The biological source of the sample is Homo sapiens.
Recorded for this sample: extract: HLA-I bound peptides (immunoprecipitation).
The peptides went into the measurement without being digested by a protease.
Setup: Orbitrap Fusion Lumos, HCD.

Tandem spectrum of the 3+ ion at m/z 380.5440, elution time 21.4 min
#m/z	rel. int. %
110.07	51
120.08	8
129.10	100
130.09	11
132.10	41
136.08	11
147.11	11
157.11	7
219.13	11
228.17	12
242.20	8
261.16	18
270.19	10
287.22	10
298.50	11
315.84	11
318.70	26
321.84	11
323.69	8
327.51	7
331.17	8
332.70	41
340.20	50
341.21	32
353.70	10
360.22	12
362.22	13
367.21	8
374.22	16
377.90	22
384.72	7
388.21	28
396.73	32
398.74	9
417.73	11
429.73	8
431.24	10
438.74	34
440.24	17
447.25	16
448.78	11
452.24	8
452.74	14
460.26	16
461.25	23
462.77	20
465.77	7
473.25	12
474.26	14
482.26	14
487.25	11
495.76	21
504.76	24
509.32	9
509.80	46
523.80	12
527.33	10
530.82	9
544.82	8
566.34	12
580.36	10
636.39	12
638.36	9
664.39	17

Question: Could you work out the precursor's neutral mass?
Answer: Subtract 1.00728 from the m/z and multiply the result by 3: 1138.610 Da.

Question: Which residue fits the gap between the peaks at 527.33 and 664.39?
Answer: A residue mass of 137.06, that of histidine (H), matches the observed gap of 137.06.

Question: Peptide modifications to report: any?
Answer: Negative.

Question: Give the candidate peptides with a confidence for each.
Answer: RIKEHQESL (0.99)

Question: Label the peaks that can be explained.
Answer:
132.10,y1
219.13,y2
270.19,b2
527.33,b4
664.39,b5
332.70,b5 2+
396.73,b6 2+
461.25,b7 2+
504.76,b8 2+
509.32,b4-H2O
323.69,b5-H2O 2+
388.21,b6-NH3 2+
452.24,b7-H2O 2+
452.74,b7-NH3 2+
495.76,b8-H2O 2+
242.20,a2
636.39,a5
110.07,imm. H

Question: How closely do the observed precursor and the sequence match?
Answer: Calc. m/z 380.5438, error +0.6 ppm.